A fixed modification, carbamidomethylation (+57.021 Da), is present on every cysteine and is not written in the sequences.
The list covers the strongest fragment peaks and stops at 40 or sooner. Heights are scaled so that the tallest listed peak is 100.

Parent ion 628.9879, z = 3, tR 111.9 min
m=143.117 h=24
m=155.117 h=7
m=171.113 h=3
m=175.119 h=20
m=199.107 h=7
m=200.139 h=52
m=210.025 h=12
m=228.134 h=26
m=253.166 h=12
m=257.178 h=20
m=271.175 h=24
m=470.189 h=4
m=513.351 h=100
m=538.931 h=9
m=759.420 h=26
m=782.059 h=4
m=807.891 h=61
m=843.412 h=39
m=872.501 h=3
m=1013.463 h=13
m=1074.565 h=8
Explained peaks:
175.119 → y1
200.139 → b2
253.166 → b3-H2O
257.178 → y4(2+)
271.175 → b3
470.189 → internal PEQD
513.351 → y4
538.931 → y14(3+)
759.420 → y6
807.891 → y14(2+)
843.412 → y15(2+)
872.501 → y7
1013.463 → b10
1074.565 → y9
Plausible peptides:
1. AKAPEQDASDLMDPLKR, probability 90%
Molecular formula: C79H133N23O28S
Calculated mass: 1883.9411 Da
Bond coverage: 7 of 16
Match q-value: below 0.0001

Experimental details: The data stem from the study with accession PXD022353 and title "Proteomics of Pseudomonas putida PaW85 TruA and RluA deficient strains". The sample under study is from Pseudomonas putida KT2440. Recorded for this sample: strain: PaW85 (KT2440 isogenic); material: whole cells; genotype: wild type; medium: M9 glucose + casamino acids; time: mid-log phase. The proteins underwent trypsin digestion. What were the spectra measured on? LTQ Orbitrap XL.